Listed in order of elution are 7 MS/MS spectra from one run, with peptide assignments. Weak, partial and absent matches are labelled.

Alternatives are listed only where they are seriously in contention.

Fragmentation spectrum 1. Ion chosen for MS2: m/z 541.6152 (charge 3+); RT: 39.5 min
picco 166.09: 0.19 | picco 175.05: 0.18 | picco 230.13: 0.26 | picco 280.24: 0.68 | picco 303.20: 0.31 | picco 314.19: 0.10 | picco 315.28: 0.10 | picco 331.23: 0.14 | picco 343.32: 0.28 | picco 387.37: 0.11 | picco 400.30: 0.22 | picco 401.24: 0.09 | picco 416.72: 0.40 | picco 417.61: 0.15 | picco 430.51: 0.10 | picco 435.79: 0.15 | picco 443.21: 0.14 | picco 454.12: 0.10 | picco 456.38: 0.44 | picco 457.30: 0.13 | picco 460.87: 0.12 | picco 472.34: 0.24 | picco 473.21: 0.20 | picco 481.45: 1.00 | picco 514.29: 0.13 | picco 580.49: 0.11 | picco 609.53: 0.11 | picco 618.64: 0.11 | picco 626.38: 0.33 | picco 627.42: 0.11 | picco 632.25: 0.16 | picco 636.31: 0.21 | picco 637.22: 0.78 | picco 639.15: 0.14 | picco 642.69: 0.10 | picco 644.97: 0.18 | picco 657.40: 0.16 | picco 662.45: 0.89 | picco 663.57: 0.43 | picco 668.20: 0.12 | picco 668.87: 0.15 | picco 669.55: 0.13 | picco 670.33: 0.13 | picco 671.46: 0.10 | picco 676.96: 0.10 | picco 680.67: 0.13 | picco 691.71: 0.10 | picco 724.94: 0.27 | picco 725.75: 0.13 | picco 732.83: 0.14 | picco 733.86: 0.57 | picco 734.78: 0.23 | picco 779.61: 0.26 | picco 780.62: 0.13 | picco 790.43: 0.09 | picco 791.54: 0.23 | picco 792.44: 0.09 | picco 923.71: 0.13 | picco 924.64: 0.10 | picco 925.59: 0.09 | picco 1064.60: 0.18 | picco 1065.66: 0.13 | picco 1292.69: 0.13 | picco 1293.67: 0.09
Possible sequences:
1) (tmt)-AVFDESADVERR (likely)
Marked peaks: y1 at 175.05 | y4++ at 280.24 | y2 at 331.23 | b2 at 400.30 | y7++ at 416.72 | y8-H2O++ at 472.34 | y8++ at 481.45 | y5-NH3 at 657.40 | b4 at 662.45 | b4 M+1 at 663.57 | b11++ at 724.94 | b5 at 791.54 | b5 M+1 at 792.44 | b8 at 1064.60 | b8 M+1 at 1065.66 | b10 at 1292.69 | b10 M+1 at 1293.67

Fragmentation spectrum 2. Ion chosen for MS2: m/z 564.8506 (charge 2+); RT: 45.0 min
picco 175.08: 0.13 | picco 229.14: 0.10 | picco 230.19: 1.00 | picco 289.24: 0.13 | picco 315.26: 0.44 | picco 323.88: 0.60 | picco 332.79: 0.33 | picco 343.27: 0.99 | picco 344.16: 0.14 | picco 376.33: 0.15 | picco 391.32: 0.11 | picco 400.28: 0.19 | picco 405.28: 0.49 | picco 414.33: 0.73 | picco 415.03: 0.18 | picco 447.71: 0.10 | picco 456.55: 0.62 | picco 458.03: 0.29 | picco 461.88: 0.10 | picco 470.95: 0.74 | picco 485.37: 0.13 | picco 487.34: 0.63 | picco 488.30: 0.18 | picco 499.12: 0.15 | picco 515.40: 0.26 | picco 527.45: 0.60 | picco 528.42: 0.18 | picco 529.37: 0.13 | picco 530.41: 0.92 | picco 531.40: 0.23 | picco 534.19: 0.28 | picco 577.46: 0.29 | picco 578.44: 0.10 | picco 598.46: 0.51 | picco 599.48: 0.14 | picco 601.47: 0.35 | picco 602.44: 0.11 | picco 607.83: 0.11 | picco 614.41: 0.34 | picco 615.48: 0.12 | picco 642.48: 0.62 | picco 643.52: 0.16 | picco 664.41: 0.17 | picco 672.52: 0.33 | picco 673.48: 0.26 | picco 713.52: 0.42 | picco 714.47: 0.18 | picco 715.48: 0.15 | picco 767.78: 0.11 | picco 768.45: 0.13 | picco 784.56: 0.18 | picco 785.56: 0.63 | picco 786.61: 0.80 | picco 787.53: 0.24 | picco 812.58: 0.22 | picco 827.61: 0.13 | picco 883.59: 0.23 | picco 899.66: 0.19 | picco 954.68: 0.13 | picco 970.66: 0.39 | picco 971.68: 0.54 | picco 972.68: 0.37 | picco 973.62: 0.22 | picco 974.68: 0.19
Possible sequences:
1) (tmt)-LAAEVVAAR (toss-up)
2) (tmt)-IIADAAVAR (toss-up)
Different peptides fit this precursor.
Marked peaks (best match): y1 at 175.08 | y2-NH3 at 229.14 | a1 at 315.26 | b1 at 343.27 | b2 at 414.33 | b3 at 485.37 | y5 at 515.40 | b4 at 614.41 | b4 M+1 at 615.48 | b5 at 713.52 | b5 M+1 at 714.47 | y7 at 715.48 | y8-H2O at 768.45 | a6 at 784.56 | y8 at 786.61 | y8 M+1 at 787.53 | b6 at 812.58 | b7 at 883.59 | b8 at 954.68

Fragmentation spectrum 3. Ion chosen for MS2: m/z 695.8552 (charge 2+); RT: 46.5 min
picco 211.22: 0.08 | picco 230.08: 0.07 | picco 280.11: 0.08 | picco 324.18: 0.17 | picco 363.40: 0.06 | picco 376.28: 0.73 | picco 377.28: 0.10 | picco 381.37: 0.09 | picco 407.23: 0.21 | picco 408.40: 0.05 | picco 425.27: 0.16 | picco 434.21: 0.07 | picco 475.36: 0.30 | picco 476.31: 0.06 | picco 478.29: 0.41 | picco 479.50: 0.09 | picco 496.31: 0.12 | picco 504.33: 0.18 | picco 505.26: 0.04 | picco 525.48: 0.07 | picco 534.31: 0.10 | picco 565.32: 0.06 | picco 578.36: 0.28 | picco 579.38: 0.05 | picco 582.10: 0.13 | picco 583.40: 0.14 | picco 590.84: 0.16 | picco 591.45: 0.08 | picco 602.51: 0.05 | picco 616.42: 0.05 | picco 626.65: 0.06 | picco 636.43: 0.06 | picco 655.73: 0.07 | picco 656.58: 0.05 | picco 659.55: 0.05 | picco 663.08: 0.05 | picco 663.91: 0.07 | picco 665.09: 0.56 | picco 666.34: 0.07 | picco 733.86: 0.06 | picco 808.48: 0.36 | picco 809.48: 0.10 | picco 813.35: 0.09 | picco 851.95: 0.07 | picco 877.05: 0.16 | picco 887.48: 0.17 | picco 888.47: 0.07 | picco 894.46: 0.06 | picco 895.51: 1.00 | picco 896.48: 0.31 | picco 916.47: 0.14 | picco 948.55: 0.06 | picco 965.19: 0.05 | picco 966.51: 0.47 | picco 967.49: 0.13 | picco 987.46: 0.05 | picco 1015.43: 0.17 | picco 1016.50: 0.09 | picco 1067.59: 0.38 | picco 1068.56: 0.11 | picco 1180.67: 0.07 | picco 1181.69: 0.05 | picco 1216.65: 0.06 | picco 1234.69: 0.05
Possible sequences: no reliable match

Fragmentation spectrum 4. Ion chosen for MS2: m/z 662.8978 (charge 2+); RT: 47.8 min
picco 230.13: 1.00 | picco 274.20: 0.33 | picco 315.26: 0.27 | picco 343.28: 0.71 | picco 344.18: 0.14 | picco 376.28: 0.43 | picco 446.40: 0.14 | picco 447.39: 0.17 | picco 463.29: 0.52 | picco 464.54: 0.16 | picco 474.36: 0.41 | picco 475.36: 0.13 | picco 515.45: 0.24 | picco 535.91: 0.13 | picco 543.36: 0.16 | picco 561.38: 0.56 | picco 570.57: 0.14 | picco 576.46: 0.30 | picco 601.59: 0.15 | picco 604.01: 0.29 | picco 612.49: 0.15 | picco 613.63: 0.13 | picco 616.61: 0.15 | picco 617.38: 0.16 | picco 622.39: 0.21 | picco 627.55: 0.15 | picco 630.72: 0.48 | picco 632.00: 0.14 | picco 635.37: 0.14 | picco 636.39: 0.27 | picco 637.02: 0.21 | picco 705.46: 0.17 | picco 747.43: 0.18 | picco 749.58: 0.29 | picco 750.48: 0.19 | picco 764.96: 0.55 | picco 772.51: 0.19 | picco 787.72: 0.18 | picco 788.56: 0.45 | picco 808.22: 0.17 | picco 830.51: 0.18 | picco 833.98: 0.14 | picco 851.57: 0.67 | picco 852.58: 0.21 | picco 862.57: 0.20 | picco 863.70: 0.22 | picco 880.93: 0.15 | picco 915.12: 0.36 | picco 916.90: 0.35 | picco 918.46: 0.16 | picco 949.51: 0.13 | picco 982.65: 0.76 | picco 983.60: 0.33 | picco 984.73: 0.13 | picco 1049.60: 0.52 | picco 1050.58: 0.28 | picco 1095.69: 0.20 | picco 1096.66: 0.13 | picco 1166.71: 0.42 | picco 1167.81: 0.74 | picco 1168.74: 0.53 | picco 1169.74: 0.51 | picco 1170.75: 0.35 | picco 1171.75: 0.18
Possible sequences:
1) (tmt)-IMSTSLSK(tmt) (likely)
Marked peaks: a1 at 315.26 | b1 at 343.28 | y1 at 376.28 | a2 at 446.40 | y2 at 463.29 | b2 at 474.36 | b2 M+1 at 475.36 | b3-H2O at 543.36 | b3 at 561.38 | y3 at 576.46 | b5 at 749.58 | y6 at 851.57 | y6 M+1 at 852.58 | b6 at 862.57 | b7 at 949.51 | y7 at 982.65 | y7 M+1 at 983.60

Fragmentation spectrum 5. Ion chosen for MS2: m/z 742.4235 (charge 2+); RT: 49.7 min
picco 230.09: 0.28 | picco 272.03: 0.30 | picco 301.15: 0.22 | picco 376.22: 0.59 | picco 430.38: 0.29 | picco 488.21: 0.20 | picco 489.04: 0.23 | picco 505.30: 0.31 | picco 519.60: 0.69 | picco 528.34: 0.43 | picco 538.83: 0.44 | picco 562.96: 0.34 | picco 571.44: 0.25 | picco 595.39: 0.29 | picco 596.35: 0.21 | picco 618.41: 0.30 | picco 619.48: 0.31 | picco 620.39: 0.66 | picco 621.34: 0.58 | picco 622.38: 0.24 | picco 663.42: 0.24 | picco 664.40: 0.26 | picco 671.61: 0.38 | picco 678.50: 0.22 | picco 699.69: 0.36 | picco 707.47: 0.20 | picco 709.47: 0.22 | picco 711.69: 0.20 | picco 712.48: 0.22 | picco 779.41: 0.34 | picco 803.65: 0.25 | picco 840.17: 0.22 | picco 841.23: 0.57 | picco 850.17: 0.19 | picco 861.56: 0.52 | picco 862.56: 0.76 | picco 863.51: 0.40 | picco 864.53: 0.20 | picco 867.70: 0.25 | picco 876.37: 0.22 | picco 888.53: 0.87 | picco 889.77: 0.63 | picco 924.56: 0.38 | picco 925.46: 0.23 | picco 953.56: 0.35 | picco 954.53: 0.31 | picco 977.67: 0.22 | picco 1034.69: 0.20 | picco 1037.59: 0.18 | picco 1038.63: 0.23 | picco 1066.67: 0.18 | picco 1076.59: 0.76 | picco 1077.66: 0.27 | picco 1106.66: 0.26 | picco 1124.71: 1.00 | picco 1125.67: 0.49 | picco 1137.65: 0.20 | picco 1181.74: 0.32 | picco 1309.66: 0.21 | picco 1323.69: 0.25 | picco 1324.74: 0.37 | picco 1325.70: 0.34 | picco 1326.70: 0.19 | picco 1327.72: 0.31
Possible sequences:
1) (ac)-SAAAPRPLFIAATR (likely)
Marked peaks: b3 at 272.03 | y10++ at 571.44 | y6 at 678.50 | y8 at 888.53 | b9 at 953.56 | a10 at 1038.63 | b10 at 1066.67 | b11 at 1137.65 | b13 at 1309.66

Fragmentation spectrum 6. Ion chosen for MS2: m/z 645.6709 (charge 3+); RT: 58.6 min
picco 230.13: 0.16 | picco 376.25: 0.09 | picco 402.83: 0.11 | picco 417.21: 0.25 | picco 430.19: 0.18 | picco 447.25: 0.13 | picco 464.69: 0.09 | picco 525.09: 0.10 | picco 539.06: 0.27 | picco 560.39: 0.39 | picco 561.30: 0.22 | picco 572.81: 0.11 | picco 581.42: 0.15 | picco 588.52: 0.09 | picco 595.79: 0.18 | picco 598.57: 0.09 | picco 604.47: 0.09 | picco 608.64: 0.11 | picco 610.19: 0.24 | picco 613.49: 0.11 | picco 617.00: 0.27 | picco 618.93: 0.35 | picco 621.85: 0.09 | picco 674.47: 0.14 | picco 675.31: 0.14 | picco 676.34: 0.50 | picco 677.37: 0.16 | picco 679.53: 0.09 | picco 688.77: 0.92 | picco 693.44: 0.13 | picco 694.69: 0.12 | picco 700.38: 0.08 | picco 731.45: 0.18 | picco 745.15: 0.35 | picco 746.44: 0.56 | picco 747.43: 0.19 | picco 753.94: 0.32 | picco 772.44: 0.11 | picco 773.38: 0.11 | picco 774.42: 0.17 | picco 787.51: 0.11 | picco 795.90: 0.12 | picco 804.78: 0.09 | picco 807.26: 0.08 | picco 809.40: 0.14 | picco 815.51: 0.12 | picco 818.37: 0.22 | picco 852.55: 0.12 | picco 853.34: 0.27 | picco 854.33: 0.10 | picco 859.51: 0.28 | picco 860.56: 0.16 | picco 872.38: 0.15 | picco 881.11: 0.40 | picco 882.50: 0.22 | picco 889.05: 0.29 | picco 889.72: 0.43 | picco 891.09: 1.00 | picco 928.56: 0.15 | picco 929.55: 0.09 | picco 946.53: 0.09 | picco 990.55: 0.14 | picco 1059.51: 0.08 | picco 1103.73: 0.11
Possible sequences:
1) (tmt)-AEMDRLMLGELTNGR (near certain)
Elemental formula: C77[13C]4H140N23[15N]O26S2
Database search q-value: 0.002
Order taken from the database: A1-D4, G9-E10
Marked peaks: y4 at 447.25 | b7++ at 539.06 | y5 at 560.39 | b4 at 676.34 | b4 M+1 at 677.37 | b10++ at 688.77 | b11++ at 745.15 | y7 at 746.44 | y7 M+1 at 747.43 | b12++ at 795.90 | b13++ at 852.55 | y8 at 859.51 | y8 M+1 at 860.56 | b14++ at 881.11 | y9 at 990.55 | y10 at 1103.73

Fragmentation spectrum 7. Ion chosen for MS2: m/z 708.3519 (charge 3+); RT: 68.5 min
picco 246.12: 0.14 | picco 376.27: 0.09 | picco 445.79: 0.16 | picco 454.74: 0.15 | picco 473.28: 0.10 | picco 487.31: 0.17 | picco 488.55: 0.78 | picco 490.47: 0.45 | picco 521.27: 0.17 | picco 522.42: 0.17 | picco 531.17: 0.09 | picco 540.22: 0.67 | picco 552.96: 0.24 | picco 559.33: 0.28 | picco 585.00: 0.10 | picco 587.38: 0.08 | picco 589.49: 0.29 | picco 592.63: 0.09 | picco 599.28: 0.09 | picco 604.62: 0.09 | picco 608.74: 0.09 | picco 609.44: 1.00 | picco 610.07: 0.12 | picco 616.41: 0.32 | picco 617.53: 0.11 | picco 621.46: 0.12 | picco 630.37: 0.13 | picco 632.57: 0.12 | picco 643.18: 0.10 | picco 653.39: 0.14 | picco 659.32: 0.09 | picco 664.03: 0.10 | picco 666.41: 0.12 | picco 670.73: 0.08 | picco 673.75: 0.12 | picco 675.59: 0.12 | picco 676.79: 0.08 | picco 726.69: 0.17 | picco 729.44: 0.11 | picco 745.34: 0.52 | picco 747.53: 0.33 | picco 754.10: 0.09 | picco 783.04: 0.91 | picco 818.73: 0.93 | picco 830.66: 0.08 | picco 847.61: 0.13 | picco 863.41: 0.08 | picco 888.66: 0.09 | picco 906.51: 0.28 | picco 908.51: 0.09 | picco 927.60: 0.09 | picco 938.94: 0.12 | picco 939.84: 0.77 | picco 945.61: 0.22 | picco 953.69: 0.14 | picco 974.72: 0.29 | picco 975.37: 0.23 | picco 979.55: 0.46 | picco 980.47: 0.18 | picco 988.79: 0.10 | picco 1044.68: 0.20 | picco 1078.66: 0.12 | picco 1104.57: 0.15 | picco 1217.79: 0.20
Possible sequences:
1) (tmt)-LYDPEEQIFEAAPATAE (very likely)
Elemental formula: C93[13C]4H144N19[15N]O33
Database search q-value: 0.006
Order taken from the database: L1-D3, P4-E5, E6-Q7, F9-E10, P13-A16
Marked peaks: y5 at 488.55 | y6 at 559.33 | b8++ at 609.44 | b3 at 621.46 | y7 at 630.37 | b10++ at 747.53 | b11++ at 783.04 | b12++ at 818.73 | b5 at 847.61 | y9 at 906.51 | b16-H2O++ at 979.55 | b16++ at 988.79 | b7 at 1104.57 | b8 at 1217.79

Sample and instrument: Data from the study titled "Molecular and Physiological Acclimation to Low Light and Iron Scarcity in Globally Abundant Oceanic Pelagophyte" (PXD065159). The sample under study is from Pelagomonas calceolata. The sample: strain: CCMP1756; material: cells; medium: Aquil synthetic seawater; mixed conditions: iron replete, deplete and resupply at high and low light, day and night, plus pooled reference; fraction: 9. Protein cleavage by trypsin. Precursors were fragmented using CID; instrument: LTQ Orbitrap Velos. MS2 resolution: low (0.5 m/z tolerance).